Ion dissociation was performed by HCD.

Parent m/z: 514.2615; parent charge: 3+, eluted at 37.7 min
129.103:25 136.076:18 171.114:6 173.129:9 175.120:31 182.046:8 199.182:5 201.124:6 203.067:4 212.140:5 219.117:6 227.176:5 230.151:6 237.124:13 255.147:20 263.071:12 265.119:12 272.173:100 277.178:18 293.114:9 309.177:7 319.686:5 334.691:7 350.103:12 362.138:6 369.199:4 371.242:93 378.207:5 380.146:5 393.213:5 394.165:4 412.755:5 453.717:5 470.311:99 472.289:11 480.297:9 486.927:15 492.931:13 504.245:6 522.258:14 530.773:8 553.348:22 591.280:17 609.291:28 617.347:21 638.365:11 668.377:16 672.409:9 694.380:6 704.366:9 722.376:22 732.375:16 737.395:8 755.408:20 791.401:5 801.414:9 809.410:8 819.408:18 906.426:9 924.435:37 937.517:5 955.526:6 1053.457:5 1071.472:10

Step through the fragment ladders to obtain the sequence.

Taking the precursor at m/z 514.2615 with its charge of 3+, we get a neutral mass of 1539.763 Da.

y-ion ladder, read starting at the C-terminus, from H2O plus a proton (19.018):
y1 175.120: +156.102 = R
y2 272.173: +97.053 = P
y3 371.242: +99.069 = V
y4 470.311: +99.069 = V
y5 617.347: +147.036 = M(+15.99)
y6 732.375: +115.028 = D
y7 819.408: +87.033 = S
Difference between MH+ and the last y ion: 721.36 = a gap (residues unknown)

b ions read from the N-terminal end; the starting point is a proton (1.007):
b2 230.151: +229.144 = a gap (could be K + T, in either order)
b3 393.213: +163.062 = Y
b4 522.258: +129.045 = E
b5 609.291: +87.033 = S
b6 722.376: +113.085 = L/I
b7 809.410: +87.034 = S
b8 924.435: +115.025 = D
b9 1071.472: +147.037 = M(+15.99)

Reading, N- to C-terminus: {229.144}YESLSDM[Oxidation]VVPR (unresolved stretches are given as masses). Read L as L or I.

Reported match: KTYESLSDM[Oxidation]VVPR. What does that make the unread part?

229.144 Da is KT, whose residues add up to 229.143.
Total: 1539.760 Da calculated, 1539.763 Da from the precursor.

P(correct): 99%
Labelled peaks: imm(Y) (136.076) | int. SL-28 (173.129) | y(1) (175.120) | int. SL (201.124) | int. SD (203.067) | b(2)-18 (212.140) | b(2) (230.151) | int. TY-28 (237.124) | y(2)-17 (255.147) | int. DM[Oxidation] (263.071) | int. TY (265.119) | y(2) (272.173) | y(5)-64(2+) (277.178) | int. YE (293.114) | y(5)(2+) (309.177) | int. SDM[Oxidation] (350.103) | int. DM[Oxidation]V (362.138) | y(3) (371.242) | int. YES (380.146) | b(3) (393.213) | int. TYE (394.165) | b(8)-18(2+) (453.717) | y(4) (470.311) | parent-64(3+) (492.931) | b(4)-18 (504.245) | b(4) (522.258) | y(5)-64 (553.348) | b(5)-18 (591.280) | b(5) (609.291) | y(5) (617.347) | y(6)-64 (668.377) | a(6) (694.380) | b(6)-18 (704.366) | b(6) (722.376) | y(6) (732.375) | y(7)-64 (755.408) | b(7)-18 (791.401) | b(7) (809.410) | y(7) (819.408) | b(8)-18 (906.426) | b(8) (924.435) | y(9)-64 (955.526) | b(9)-18 (1053.457) | b(9) (1071.472)